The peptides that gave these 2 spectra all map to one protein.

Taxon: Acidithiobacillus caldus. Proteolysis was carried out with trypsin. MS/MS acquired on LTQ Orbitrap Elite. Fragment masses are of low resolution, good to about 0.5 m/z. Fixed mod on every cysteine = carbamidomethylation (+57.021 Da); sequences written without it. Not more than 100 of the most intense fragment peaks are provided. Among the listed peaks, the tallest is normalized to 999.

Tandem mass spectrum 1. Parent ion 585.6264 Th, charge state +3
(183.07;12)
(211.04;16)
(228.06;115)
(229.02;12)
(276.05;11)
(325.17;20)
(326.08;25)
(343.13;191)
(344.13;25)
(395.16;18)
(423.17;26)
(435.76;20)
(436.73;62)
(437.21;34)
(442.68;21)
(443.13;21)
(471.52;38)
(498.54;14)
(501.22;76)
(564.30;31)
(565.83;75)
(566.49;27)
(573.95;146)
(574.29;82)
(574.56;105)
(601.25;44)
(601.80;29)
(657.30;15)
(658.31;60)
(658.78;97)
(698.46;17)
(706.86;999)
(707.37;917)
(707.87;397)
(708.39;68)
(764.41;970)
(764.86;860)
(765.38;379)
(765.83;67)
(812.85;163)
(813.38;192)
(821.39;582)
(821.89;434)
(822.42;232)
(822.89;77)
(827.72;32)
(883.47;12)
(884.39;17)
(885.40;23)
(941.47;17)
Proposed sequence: INDPNAEEQRQALEK
Probability correct: 99%
Next best: nothing close
Ion assignments: {"b2": 228.06, "b3-NH3": 326.08, "b3": 343.13, "b4-NH3": 423.17, "y7²⁺": 436.73, "y8²⁺": 501.22, "y9²⁺": 565.83, "y10²⁺": 601.25, "y11²⁺": 658.78, "y12²⁺": 706.86, "y13²⁺": 764.41, "y14-NH3²⁺ or y14-H2O²⁺": 812.85, "y14²⁺": 821.39, "b8": 883.47}

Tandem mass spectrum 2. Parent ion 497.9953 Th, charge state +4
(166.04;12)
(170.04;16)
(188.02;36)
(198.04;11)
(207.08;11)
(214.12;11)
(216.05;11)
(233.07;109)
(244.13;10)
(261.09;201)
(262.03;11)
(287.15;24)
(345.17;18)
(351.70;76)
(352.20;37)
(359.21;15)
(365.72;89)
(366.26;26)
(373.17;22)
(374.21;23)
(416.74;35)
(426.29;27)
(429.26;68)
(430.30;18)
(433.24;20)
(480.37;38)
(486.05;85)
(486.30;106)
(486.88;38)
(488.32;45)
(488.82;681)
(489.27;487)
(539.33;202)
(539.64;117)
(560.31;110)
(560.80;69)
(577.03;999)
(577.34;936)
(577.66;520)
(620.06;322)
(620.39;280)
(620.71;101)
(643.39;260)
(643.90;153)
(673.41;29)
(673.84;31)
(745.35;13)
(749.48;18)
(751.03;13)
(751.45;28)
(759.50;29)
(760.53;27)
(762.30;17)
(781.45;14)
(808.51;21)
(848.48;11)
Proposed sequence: MEIDSKPEELDELERR
Probability correct: 99%
Next best: nothing close
Ion assignments: {"a2": 233.07, "b2": 261.09, "y4²⁺": 287.15, "y5²⁺": 351.70, "b3": 374.21, "b4": 489.27, "y13³⁺": 539.33, "y14³⁺": 577.03, "y15³⁺": 620.06, "y10²⁺": 643.39, "y13²⁺": 808.51}

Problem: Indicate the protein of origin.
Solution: Chaperone protein ClpB (clpB, A0A1E7YLA4).

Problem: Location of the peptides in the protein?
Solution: INDPNAEEQRQALEK (149-163), MEIDSKPEELDELERR (403-418).

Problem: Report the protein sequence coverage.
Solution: 4% of the protein: 31 of 865 residues.